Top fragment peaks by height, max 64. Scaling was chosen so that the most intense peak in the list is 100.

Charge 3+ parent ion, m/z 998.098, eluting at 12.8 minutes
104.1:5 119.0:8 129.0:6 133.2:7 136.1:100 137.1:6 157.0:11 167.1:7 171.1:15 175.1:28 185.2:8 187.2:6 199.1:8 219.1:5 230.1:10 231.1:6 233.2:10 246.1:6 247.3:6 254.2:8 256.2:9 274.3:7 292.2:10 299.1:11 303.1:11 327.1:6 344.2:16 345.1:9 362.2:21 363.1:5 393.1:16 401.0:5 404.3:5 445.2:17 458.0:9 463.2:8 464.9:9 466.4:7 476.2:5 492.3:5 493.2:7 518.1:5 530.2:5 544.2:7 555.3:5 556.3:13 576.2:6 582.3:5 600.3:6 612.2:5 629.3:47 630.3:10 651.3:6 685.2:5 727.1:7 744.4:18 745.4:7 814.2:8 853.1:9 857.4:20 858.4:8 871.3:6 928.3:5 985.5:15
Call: TPYTMGYGESMYYNDAYGALDYYKR
Conf.: high
Modifications: none
Chemical formula: C136H186N30O43S2
Explained intensity: 61%
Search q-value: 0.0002
Order not fixed by the main ion series: T1-P2, M5-G6, E9-Y17
Explained peaks: y1 at 175.1; y2 at 303.1; y3 at 466.4; y4 at 629.3; y5 at 744.4; y6 at 857.4; y7^2+ at 464.9; y8 at 985.5; y8^2+ at 493.2; b2 at 199.1; b3 at 362.2; b4 at 463.2; b6 at 651.3; b7 at 814.2; b8 at 871.3; y1-H2O at 157.0; y4-NH3 at 612.2; b3-H2O at 344.2; b4-H2O at 445.2; b5-H2O at 576.2; a2 at 171.1; M immonium at 104.1; Y immonium at 136.1; b3 isotope at 363.1; y4 isotope at 630.3; y5 isotope at 745.4; y6 isotope at 858.4

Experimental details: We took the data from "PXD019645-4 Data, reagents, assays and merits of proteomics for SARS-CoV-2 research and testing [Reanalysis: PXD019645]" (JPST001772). The peptides come from proteins digested with trypsin. Data acquired on Orbitrap Fusion Lumos. Fragments were measured at unit resolution, so match them within 0.5 m/z.